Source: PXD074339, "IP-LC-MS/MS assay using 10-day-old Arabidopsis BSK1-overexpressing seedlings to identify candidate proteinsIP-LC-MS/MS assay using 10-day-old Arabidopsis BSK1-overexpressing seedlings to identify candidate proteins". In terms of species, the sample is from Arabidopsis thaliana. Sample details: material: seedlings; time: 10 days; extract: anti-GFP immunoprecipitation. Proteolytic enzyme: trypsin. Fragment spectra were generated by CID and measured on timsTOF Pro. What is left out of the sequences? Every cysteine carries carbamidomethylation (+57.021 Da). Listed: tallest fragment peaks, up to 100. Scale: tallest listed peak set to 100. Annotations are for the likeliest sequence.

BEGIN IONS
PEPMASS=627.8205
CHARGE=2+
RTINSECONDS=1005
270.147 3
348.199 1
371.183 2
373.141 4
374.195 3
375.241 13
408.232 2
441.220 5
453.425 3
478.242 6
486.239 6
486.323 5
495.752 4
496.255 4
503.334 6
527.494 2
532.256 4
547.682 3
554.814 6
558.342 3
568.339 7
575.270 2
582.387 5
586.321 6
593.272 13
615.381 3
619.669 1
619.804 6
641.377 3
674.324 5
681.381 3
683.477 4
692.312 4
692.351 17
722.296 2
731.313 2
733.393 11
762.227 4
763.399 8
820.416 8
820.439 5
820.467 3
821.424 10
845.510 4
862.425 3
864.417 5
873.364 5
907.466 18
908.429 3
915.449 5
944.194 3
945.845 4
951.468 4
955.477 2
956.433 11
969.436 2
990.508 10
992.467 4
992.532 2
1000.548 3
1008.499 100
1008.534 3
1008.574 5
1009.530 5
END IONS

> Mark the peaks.
mz,ion
348.199,b3
375.241,y3
495.752,y9-H2O^2
496.255,y9-H2O^2+i
503.334,y4
532.256,b10-NH3^2
733.393,y6
820.416,y7
907.466,y8
990.508,y9-H2O
1008.499,y9

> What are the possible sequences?
FVTSSDDKSLR
Est. probability: 0.99
Not ruled out: -